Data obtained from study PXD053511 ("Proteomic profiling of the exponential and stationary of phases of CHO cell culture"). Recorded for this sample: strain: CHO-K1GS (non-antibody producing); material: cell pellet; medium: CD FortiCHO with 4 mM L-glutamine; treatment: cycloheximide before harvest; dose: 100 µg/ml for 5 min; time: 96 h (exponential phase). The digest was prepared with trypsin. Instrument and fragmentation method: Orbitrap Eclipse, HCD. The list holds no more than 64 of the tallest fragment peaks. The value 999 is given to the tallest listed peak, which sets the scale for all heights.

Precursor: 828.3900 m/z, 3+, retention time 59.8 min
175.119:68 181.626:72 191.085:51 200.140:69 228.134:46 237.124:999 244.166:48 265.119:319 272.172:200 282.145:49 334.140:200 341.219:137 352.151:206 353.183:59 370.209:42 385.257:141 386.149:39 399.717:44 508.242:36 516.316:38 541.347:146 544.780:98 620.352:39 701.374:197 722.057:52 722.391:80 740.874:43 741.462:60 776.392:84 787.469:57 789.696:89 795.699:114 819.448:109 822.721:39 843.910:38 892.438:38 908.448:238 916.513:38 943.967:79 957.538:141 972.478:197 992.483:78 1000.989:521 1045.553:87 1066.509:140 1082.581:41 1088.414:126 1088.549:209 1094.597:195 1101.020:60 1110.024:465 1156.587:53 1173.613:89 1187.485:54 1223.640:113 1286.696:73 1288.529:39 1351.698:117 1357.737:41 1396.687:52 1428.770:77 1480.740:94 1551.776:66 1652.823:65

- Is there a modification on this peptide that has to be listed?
  No, nothing to report.

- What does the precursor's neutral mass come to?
  With 1.00728 as the proton mass, (m/z − 1.00728) × 3 = 2482.148 Da.

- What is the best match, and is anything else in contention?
  TYSMGGAYTAEQEHESSIGVIPR
How sure: 99%

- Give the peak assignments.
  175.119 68 y1
181.626 72 unassigned
191.085 51 unassigned
200.140 69 unassigned
228.134 46 unassigned
237.124 999 a2
244.166 48 unassigned
265.119 319 b2
272.172 200 y2
282.145 49 unassigned
334.140 200 b3-H2O
341.219 137 unassigned
352.151 206 b3
353.183 59 unassigned
370.209 42 unassigned
385.257 141 y3
386.149 39 unassigned
399.717 44 unassigned
508.242 36 unassigned
516.316 38 unassigned
541.347 146 y5
544.780 98 unassigned
620.352 39 unassigned
701.374 197 unassigned
722.057 52 unassigned
722.391 80 unassigned
740.874 43 y13²⁺
741.462 60 y7
776.392 84 y14²⁺
787.469 57 unassigned
789.696 89 unassigned
795.699 114 unassigned
819.448 109 unassigned
822.721 39 prec-NH3³⁺
843.910 38 unassigned
892.438 38 unassigned
908.448 238 y16²⁺
916.513 38 unassigned
943.967 79 y17²⁺
957.538 141 y9
972.478 197 y18²⁺
992.483 78 y19-NH3²⁺
1000.989 521 y19²⁺
1045.553 87 unassigned
1066.509 140 y20²⁺
1082.581 41 unassigned
1088.414 126 unassigned
1088.549 209 unassigned
1094.597 195 y10
1101.020 60 y21-H2O²⁺
1110.024 465 y21²⁺
1156.587 53 unassigned
1173.613 89 unassigned
1187.485 54 unassigned
1223.640 113 y11
1286.696 73 unassigned
1288.529 39 unassigned
1351.698 117 y12
1357.737 41 unassigned
1396.687 52 unassigned
1428.770 77 unassigned
1480.740 94 y13
1551.776 66 y14
1652.823 65 y15

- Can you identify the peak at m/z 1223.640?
  At m/z 1223.640 the ion is y11, which denotes the last 11 residues (EHESSIGVIPR), charge 1+.

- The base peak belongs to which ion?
  m/z 237.124 is a2: the first 2 residues (TY), charge 1+, minus CO.